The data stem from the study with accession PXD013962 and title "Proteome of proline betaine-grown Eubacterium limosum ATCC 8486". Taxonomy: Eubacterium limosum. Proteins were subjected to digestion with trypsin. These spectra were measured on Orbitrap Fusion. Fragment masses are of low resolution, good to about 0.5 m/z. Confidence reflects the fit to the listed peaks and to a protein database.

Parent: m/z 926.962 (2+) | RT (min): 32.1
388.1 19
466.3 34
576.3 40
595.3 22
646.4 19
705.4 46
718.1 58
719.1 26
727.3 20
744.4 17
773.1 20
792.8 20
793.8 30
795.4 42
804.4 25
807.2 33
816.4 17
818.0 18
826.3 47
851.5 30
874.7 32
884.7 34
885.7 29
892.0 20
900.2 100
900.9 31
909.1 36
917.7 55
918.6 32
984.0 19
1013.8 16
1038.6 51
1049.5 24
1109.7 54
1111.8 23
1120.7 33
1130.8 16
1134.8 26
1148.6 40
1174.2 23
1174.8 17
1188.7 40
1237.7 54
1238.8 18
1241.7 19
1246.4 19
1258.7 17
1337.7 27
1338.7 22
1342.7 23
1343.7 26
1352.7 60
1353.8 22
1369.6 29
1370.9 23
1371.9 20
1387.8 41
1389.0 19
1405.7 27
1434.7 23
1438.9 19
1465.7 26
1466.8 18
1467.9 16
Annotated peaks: y(6) at 576.3, y(7) at 705.4, y(8) at 804.4, b(9) at 1049.5, b(10) at 1148.6, y(11) at 1174.8, y(12) at 1337.7, y(12) isotope at 1338.7, b(13)-H2O at 1387.8, b(13) at 1405.7, y(13) at 1438.9
Proposed peptides: {"AEITTYEQLVEAGSDVK": 0.99}
PTMs: none | Elemental formula: C80H129N19O31 | Monoisotopic mass: 1851.9102 Da | Explained intensity: 17% | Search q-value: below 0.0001 | Source protein: Ribosome-binding ATPase YchF (ychF, A0AAC9W4F8) | Residues: 317-333 | Taxon: Eubacterium limosum